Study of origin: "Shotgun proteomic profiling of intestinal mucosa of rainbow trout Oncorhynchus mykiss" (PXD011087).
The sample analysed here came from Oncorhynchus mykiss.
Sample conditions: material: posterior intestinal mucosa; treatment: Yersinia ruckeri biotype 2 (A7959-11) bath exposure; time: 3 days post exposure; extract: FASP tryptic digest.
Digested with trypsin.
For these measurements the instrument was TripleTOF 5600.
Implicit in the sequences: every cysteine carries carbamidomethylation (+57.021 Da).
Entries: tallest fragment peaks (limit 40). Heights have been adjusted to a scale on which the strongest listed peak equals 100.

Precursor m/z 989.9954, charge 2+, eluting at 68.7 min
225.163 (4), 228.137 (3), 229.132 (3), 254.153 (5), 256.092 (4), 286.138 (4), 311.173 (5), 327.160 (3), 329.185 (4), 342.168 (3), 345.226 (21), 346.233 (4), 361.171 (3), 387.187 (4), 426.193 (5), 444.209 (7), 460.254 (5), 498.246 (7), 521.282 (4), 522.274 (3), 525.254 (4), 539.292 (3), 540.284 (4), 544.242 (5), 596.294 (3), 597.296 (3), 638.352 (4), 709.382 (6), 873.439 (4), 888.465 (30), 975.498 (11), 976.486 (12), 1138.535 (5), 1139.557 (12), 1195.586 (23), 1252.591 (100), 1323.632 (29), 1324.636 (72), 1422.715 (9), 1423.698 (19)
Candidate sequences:
1) LGLGTDVAGGYSPSMLDAVR: 90%
Calculated monoisotopic mass: 1977.9830 Da; Mass error: -3.4 ppm; Cleavages seen: 8 of 19; Stretches of unproven order: L1-D6, G10-Y11, P13-L16, A18-R20
Fragment ions: 228.137 internal GLG, 329.185 internal GLGT, 345.226 y3, 387.187 internal LGTD, 460.254 y4, 539.292 b6-H2O, 544.242 internal PSMLD, 638.352 b7-H2O, 709.382 b8-H2O, 888.465 y8, 975.498 y9, 1195.586 y11, 1252.591 y12, 1323.632 y13, 1422.715 y14